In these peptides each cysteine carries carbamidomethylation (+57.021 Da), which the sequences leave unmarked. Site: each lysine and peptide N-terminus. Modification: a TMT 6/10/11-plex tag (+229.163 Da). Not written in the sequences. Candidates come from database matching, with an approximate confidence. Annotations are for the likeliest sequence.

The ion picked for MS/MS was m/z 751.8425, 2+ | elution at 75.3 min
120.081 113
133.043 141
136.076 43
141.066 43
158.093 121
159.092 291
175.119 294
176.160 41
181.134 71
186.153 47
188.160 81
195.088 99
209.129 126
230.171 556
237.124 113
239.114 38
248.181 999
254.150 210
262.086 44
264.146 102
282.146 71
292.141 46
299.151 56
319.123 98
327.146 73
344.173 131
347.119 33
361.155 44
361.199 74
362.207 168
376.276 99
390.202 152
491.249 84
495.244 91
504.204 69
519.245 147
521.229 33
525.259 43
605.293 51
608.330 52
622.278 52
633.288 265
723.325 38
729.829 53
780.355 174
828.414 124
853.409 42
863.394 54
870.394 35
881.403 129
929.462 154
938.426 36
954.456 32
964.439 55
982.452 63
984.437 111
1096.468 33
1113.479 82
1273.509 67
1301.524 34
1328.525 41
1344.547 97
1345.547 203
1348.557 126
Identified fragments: {"175.119": "y1 +R", "361.199": "y2 +W", "521.229": "y3 +C", "622.278": "y4 +T", "723.325": "y5 +T", "870.394": "y6 +F", "984.437": "y7 +N", "1113.479": "y8 +E", "390.202": "b1 +C", "519.245": "b2 +E", "633.288": "b3 +N", "780.355": "b4 +F", "881.403": "b5 +T", "982.452": "b6 +T", "158.093": "y1-NH3", "344.173": "y2-NH3", "504.204": "y3-NH3", "863.394": "b5-H2O", "964.439": "b6-H2O", "362.207": "a1", "491.249": "a2", "605.293": "a3", "853.409": "a5", "954.456": "a6", "120.081": "Imm-F", "133.043": "Imm-C(cam)", "159.092": "Imm-W", "230.171": "whole tag"}
Proposed sequence: CENFTTCWR (confidence 99%)
Modifications: only the fixed ones
Chemical formula: C61[13C]4H96N17[15N]O19S2
Monoisotopic mass: 1501.6645 Da
Mass error: +3.9 ppm
Matched intensity: 49%
Backbone bonds with an ion: 8 of 8
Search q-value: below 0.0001
Residues the ladder does not order: none

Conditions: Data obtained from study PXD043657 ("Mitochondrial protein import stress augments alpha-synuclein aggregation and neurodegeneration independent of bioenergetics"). The biological source of the sample is Mus musculus. Conditions of this sample: material: spinal cord, Triton X-100 insoluble fraction; extract: 0.5% Triton X-100 insoluble fraction. Digest: trypsin. Mass spectrometer used: Orbitrap Fusion Lumos.